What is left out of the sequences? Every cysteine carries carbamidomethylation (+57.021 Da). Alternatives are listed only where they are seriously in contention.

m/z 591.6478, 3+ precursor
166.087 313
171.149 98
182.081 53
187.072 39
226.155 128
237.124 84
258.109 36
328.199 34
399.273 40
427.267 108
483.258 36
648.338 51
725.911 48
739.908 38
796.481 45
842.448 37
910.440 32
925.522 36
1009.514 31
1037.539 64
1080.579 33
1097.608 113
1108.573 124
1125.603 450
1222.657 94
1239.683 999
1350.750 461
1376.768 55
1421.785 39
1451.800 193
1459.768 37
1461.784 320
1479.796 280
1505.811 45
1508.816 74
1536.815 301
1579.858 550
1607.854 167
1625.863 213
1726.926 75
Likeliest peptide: VVDRAVREEAPKEGAF, secure
Mods: none | Share of listed intensity explained: 69% | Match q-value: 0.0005 | Protein match: Fcf2 pre-rRNA processing C-terminal domain-containing protein (CELE_Y49F6B.2, Q9N4U1) | Measured neutral mass: 1771.922 Da | Stretches of unproven order: V1-D3, R4-R7, E9-A10
Peak identities:
y1+	166.087
y2+	237.124
y6+	648.338
y13+	1459.768
b7+	796.481
b8+	925.522
b10+	1125.603
b11+	1222.657
b12+	1350.750
b13+	1479.796
b14+	1536.815
b15+	1607.854
b9-NH3+	1037.539
b10-NH3+	1108.573
b13-H2O+	1461.784
a2+	171.149
a10+	1097.608
a13+	1451.800
a14+	1508.816
a15+	1579.858
int EG	187.072
int PK	226.155
int EGA	258.109
int PKEGA	483.258

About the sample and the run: The sample was sourced from Caenorhabditis elegans. Sample details: strain: syp-4::ha(ie29); gfp::cosa-1(meIs8); genotype: HA-tagged SYP-4, GFP-tagged COSA-1; material: meiotic nuclei from germline; time: young adult (48 hours after L1); medium: peptone-enriched nematode growth medium with E. coli OP50; treatment: bait: anti-HA antibody (SYP-4::HA); extract: anti-HA immunoprecipitation, in-gel digestion. The protein sample was treated with chymotrypsin for digestion.